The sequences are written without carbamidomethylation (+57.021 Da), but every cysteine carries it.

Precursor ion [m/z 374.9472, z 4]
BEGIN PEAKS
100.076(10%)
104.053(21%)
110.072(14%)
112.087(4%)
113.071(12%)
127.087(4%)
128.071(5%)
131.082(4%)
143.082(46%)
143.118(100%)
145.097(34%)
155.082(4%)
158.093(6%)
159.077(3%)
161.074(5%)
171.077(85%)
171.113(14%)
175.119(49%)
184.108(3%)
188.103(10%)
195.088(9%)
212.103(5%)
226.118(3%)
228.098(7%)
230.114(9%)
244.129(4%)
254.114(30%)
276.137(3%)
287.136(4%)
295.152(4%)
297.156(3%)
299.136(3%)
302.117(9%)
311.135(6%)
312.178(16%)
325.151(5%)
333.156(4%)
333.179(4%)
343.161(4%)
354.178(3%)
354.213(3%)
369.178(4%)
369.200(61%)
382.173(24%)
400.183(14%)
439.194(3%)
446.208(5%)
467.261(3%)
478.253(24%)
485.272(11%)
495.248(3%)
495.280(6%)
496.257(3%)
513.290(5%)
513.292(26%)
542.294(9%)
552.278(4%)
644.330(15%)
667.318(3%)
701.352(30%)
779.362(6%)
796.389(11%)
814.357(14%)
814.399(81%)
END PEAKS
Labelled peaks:
175.119,y1 +R
312.178,y2 +H
369.200,y3 +G
644.330,y5 +M[Oxidation]K
701.352,y6 +G
814.399,y7 +P[Oxidation]
171.113,b2 +GL
158.093,y1-NH3
295.152,y2-NH3
552.278,b7-H2O
143.118,a2
131.082,int(GT-CO)
143.082,int(P[Oxidation]G-CO)
159.077,int(GT)
171.077,int(P[Oxidation]G)
195.088,int(GH)
212.103,int(GTA-H2O)
230.114,int(GTA)
276.137,int(M[Oxidation]K)
287.136,int(GTAG)
343.161,int(P[Oxidation]GTA)
400.183,int(P[Oxidation]GTAG)
446.208,int(P[Oxidation]GM[Oxidation]K)
104.053,imm(M)
110.072,imm(H)
112.087,imm(R-NH3)
Peptide: GLP[Oxidation]GTAGLP[Oxidation]GM[Oxidation]KGHR, probability 70%; else other, probability 30%

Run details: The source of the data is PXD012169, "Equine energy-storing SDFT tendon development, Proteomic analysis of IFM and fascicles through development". Taxon: Equus caballus. The sample: material: superficial digital flexor tendon fascicles. The peptides result from digestion with trypsin. The instrument was Q Exactive.